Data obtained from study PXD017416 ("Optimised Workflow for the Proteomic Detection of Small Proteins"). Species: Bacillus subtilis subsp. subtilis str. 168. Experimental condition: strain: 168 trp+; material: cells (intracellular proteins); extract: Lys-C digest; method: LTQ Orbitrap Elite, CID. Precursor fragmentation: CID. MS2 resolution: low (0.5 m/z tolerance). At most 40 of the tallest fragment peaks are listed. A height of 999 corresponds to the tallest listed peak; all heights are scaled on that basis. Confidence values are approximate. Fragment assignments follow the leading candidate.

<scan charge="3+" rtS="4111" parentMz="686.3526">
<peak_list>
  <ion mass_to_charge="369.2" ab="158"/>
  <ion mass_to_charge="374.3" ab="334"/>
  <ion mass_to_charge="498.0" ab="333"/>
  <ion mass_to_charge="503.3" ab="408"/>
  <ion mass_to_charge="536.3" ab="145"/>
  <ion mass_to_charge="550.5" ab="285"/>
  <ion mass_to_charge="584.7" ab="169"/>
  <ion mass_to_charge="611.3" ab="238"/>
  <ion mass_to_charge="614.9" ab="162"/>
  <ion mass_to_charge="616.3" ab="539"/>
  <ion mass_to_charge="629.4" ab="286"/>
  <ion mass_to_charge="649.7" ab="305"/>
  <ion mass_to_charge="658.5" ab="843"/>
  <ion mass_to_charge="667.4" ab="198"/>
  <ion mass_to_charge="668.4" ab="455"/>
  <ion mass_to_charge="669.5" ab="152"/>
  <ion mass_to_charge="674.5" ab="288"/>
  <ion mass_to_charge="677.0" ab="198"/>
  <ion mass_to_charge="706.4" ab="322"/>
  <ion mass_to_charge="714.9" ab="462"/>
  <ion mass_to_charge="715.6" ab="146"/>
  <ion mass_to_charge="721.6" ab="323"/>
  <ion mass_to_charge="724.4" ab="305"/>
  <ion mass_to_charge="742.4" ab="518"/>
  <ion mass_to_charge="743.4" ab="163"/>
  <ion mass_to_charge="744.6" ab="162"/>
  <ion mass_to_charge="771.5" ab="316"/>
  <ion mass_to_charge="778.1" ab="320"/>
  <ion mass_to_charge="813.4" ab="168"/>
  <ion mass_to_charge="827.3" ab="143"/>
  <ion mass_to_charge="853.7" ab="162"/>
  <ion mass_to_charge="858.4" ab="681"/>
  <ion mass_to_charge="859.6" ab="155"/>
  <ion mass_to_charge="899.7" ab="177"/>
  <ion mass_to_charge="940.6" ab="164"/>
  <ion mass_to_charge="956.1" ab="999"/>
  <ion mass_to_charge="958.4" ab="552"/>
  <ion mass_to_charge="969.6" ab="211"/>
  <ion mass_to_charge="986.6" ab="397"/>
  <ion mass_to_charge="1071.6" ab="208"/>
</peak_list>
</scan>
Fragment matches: 374.3 y3 +NLK | 503.3 y4 +Q(+0.98) | 616.3 y5 +L | 858.4 y7 +NQ | 986.6 y8 +Q | 550.5 y9++ +I | 614.9 y10++ +E | 658.5 y11++ +S | 714.9 y12++ +I | 771.5 y13++ +I | 629.4 b6 | 742.4 b7 +I | 958.4 b9 +SE | 1071.6 b10 +I | 536.3 b10++ | 721.6 b13++ +QNQ | 778.1 b14++ +L | 899.7 b16++ +Q(+0.98)N | 956.1 b17++ +L | 969.6 y8-NH3 | 369.2 b4-H2O | 611.3 b6-H2O | 724.4 b7-H2O | 743.4 b7 isotope | 859.6 y7 isotope
ID: EGAEQ(+0.98)IISEIQNQLQ(+0.98)NLK
Probability: 80%
Other candidates: EGAEQ(+0.98)IISEIQNQLQN(+0.98)LK (15%)
Positional isomers that this scan does not fully resolve.
Precursor neutral mass: 2056.036 Da